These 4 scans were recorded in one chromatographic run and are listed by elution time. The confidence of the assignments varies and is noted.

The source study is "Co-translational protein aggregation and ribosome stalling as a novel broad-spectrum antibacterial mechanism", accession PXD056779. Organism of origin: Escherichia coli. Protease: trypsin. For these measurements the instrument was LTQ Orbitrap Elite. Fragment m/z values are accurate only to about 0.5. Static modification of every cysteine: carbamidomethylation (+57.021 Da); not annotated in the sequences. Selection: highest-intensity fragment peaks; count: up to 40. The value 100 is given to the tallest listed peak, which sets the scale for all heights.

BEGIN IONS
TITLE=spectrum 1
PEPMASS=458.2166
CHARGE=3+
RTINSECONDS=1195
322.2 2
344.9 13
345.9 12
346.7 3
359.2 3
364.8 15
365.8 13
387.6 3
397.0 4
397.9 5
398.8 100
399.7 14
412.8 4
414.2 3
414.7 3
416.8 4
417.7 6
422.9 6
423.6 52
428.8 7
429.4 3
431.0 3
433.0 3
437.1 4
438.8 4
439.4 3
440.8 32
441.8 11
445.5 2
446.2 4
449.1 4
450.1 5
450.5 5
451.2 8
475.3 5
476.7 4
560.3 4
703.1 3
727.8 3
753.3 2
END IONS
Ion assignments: none made
Ranking: unidentified

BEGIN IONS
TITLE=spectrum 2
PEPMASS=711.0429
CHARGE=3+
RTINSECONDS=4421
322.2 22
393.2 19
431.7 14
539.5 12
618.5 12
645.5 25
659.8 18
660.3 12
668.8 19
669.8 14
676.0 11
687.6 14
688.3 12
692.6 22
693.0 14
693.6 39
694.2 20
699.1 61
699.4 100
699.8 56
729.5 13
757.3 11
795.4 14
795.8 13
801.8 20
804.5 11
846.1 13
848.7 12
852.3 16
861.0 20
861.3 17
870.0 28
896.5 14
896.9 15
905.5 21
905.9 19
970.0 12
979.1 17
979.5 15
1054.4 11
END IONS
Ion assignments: 322.2 -> y2; 393.2 -> y3; 694.2 -> y6; 795.4 -> y7; 896.5 -> y8; 1054.4 -> y10; 431.7 -> b9^2; 539.5 -> b12^2; 618.5 -> b14^2; 668.8 -> b15^2; 870.0 -> b19^2; 905.5 -> b20^2; 979.1 -> b21^2; 804.5 -> b18-H2O^2; 861.0 -> b19-H2O^2; 970.0 -> b21-H2O^2
Ranking:
#1 HPVIAVTGSSGAGTTTTSLAFR [0.90]
Formula: C92H151N27O31

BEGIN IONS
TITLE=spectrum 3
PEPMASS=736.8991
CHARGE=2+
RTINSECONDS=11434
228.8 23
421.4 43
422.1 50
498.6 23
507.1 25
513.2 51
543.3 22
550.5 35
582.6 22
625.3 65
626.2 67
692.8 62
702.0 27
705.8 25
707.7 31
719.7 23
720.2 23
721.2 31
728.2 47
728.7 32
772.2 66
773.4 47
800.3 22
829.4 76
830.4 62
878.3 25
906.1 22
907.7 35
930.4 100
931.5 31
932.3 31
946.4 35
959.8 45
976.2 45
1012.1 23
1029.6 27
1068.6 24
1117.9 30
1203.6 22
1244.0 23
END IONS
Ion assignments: 421.4 -> y3; 625.3 -> y5; 772.2 -> y6; 829.4 -> y7; 930.4 -> y8; 1029.6 -> y9; 1203.6 -> y11; 543.3 -> b6; 728.2 -> parent-H2O^2; 728.7 -> parent-NH3^2; 931.5 -> y8 isotope
Ranking:
#1 GVISSVTGFGFFVR [0.99]
Formula: C70H105N17O18

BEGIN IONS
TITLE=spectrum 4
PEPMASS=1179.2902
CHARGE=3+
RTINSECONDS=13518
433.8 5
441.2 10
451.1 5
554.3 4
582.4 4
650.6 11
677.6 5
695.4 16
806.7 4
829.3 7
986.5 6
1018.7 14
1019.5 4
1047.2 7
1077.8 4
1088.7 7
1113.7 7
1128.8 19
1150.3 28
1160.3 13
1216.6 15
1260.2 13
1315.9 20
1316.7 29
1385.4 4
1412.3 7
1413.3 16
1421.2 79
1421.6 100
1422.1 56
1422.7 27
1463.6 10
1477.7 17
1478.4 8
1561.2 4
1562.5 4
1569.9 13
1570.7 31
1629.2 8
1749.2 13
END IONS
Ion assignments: 829.3 -> y7; 1463.6 -> y12; 1562.5 -> y13; 1421.6 -> y24^2; 1477.7 -> y25^2; 582.4 -> b6; 695.4 -> b7; 1018.7 -> b10; 1315.9 -> b13; 1412.3 -> y24-H2O^2; 451.1 -> b5-H2O; 677.6 -> b7-H2O; 1088.7 -> b11-NH3; 441.2 -> a5; 554.3 -> a6; 1216.6 -> y10-NH3 or y20^2; 1629.2 -> b29-H2O^2 or b29-NH3^2; 1019.5 -> b10 isotope
Ranking:
#1 SPNVALLPLISIPELETWVETWAFSETIHSR [0.90]
Formula: C164H251N39O48